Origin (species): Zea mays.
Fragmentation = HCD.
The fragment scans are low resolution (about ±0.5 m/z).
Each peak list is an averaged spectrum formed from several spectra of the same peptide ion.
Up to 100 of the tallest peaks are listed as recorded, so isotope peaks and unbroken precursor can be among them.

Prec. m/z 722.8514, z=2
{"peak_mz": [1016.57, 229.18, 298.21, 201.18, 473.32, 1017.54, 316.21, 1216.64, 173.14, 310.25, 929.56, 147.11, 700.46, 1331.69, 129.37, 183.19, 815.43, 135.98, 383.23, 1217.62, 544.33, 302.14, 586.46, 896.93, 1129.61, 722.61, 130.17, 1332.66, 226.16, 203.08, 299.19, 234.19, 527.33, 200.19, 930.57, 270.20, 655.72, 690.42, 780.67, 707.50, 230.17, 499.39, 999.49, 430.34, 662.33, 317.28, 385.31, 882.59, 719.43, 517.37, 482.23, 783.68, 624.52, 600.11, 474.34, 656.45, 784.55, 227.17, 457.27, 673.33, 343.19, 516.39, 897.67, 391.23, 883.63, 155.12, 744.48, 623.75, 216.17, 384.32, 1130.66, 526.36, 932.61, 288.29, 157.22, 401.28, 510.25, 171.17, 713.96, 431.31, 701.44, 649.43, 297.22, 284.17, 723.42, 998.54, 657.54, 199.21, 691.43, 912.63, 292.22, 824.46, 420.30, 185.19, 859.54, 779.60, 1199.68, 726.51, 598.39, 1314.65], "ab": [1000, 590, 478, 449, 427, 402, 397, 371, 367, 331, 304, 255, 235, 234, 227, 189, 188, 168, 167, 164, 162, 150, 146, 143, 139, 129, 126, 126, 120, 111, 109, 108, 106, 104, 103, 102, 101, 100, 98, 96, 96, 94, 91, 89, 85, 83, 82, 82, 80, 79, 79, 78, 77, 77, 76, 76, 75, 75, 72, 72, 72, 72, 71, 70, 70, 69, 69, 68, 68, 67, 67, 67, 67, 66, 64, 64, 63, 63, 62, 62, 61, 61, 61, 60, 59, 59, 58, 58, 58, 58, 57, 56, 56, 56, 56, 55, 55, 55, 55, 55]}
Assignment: IDSLSNDNLYYK (confident)
Theoretical neutral mass: 1443.6882 Da
Bond coverage: 11 of 11
Order not shown by the fragments: none
Identified fragments: 147.11 [y_1] | 310.25 [y_2] | 473.32 [y_3] | 586.46 [y_4] | 700.46 [y_5] | 815.43 [y_6] | 929.56 [y_7] | 1016.57 [y_8] | 1129.61 [y_9] | 1216.64 [y_10] | 1331.69 [y_11] | 229.18 [b_2] | 316.21 [b_3] | 516.39 [b_5] | 859.54 [b_8] | 292.22 [y_2-H2O] | 998.54 [y_8-H2O] | 999.49 [y_8-NH3] | 1199.68 [y_10-NH3] | 1314.65 [y_11-NH3] | 298.21 [b_3-H2O] | 201.18 [a_2] | 288.29 [a_3] | 401.28 [a_4] | 713.96 [precursor-H2O++] | 474.34 [y_3 isotope] | 701.44 [y_5 isotope] | 930.57 [y_7 isotope] | 1017.54 [y_8 isotope] | 1130.66 [y_9 isotope] | 1217.62 [y_10 isotope] | 1332.66 [y_11 isotope]